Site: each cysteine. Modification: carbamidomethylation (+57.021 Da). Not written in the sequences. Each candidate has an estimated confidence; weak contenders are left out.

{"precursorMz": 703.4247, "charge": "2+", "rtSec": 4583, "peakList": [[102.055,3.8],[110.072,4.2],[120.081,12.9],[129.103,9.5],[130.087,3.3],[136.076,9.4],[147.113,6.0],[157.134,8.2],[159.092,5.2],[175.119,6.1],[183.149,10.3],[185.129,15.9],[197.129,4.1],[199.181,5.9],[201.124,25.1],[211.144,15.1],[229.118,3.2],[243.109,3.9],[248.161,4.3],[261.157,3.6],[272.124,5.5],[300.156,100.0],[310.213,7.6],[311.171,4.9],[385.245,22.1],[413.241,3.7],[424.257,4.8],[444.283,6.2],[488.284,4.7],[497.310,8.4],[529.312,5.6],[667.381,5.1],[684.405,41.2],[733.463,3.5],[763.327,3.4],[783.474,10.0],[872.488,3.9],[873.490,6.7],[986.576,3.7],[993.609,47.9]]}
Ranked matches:
1. LADIPIVPVNLNK (prob. 99%)
Formula: C65H112N16O18; Calculated monoisotopic mass: 1404.8341 Da; Mass error: +0.6 ppm; Intensity explained: 79%; Bonds covered: 8 of 12; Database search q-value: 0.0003; Taxon: Ectocarpus siliculosus; Residues the ladder does not order: L1-A2, P5-I6, P8-V9, N10-L11
Ion assignments:
147.113  y1
261.157  y2
488.284  y4
684.405  y6
783.474  y7
993.609  y9
497.310  y9++
185.129  b2
300.156  b3
413.241  b4
129.103  y1-H2O
130.087  y1-NH3
667.381  y6-NH3
157.134  a2
385.245  a4
183.149  int. IP-CO
197.129  int. VP
201.124  int. DI-CO
211.144  int. IP
229.118  int. DI
310.213  int. PIV
311.171  int. PVN
424.257  int. PVNL

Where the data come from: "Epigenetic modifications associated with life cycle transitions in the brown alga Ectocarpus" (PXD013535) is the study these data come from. This one is from Ectocarpus siliculosus. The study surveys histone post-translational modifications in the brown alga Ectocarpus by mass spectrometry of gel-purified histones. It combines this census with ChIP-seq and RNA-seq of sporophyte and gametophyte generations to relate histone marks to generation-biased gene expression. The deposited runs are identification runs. Experimental condition: strain: Ec32; material: histones from isolated nuclei; extract: acid-extracted histones, SDS-PAGE gel band, protease digest. Protein cleavage by trypsin. Note that the data were acquired on Q Exactive HF-X with HCD fragmentation.